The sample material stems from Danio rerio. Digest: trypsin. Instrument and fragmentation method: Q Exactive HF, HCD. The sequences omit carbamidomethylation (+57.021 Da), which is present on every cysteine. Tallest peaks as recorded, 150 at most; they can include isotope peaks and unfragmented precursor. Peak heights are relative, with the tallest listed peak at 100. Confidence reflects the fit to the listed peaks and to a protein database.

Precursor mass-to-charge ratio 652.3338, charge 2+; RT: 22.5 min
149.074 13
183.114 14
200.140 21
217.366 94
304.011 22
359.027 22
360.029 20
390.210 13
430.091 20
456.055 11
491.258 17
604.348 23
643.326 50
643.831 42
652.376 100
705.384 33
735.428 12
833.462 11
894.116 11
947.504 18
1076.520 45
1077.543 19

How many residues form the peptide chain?
Peptide length = 11 residues.

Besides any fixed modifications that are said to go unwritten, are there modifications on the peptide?
Nope.

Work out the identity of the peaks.
643.326 precursor-H2O 2+ | 1076.520 y(9) | 643.831 precursor-H2O 2+ 13C | 705.384 y(6) | 604.348 y(5) | 200.140 a(2) | 947.504 y(8) | 491.258 y(4) | 390.210 y(3) | 833.462 y(7)

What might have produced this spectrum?
QVENQTLTSQR - 99%

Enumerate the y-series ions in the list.
y3, y4, y5, y6, y7, y8 and y9.

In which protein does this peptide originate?
A kinase (PRKA) anchor protein 1b isoform X1 (akap1b, A0AC58HB09), residues 184 to 194.